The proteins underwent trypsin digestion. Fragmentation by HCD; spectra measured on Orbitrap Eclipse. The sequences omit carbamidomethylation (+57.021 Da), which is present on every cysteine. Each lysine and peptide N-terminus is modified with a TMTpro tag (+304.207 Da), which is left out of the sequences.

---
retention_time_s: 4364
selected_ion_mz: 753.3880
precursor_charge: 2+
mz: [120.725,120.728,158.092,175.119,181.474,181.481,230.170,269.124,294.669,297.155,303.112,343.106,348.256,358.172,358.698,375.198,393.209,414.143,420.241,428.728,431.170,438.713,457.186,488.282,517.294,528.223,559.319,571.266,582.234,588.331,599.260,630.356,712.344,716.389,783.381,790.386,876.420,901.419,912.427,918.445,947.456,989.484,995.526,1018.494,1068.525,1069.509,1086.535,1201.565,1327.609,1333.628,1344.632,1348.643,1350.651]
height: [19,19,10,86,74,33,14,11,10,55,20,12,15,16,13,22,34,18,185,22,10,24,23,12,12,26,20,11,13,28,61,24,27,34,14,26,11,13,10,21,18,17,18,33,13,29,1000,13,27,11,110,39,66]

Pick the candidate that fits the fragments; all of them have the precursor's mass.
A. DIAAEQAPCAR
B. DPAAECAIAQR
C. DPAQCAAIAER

C, sequence DPAQCAAIAER. Matched b and y fragment ions: 3 for A, 7 for B and 16 for C.

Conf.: firm, 99%
Matched peaks: 175.119 [y1 +R], 375.198 [y3 +AE], 488.282 [y4 +I], 559.319 [y5 +A], 630.356 [y6 +A], 790.386 [y7 +C], 918.445 [y8 +Q], 989.484 [y9 +A], 1086.535 [y10 +P], 420.241 [b1 +D], 517.294 [b2 +P], 588.331 [b3 +A], 716.389 [b4 +Q], 876.420 [b5 +C], 947.456 [b6 +A], 1018.494 [b7 +A], 158.092 [y1-17], 358.172 [y3-17], 901.419 [y8-17], 1068.525 [y10-18], 1069.509 [y10-17], 297.155 [int(PAQ)], 303.112 [int(CAA)], 431.170 [int(AQCA)], 457.186 [int(PAQC)], 528.223 [int(PAQCA)], 599.260 [int(PAQCAA)]